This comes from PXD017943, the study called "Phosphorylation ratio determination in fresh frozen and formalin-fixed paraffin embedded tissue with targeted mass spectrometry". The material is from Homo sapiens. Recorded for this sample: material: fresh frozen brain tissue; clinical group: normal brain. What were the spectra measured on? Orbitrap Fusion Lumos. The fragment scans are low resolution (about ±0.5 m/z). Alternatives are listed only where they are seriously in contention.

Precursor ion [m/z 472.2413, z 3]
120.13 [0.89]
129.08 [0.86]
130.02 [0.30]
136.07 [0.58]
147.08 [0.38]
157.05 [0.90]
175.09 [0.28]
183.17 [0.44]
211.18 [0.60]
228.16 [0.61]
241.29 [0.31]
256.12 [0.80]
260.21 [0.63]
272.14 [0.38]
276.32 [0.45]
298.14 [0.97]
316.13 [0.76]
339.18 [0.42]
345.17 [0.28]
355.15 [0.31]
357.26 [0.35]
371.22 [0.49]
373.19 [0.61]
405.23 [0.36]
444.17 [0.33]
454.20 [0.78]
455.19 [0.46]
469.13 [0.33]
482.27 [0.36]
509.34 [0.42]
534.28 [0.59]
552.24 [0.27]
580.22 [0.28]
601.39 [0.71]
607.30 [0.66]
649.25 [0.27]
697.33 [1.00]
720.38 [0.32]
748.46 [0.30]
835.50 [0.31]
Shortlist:
1) RAS[+79.9663]GQSFEVILK, 98%
Modifications: phosphorylation on S3 | Formula: C59H100N17O21P | Monoisotopic mass: 1413.7017 Da | Precursor error: +0.2 ppm | Matched intensity: 32% | Bonds covered: 7 of 11 | From protein: Stathmin-3 (STMN3, Q9NZ72) | Protein positions: 48-59 | Residues whose order the peaks leave open: R1-A2, S3-Q5, E8-V9
Marked peaks:
120.13 → Imm-F
129.08 → a1 or y1-H2O
147.08 → y1
228.16 → b2
260.21 → y2
373.19 → y3
482.27 → y8²⁺ or b5-H3PO4
552.24 → a5
580.22 → b5
601.39 → y5
649.25 → b6-H2O
748.46 → y6
835.50 → y7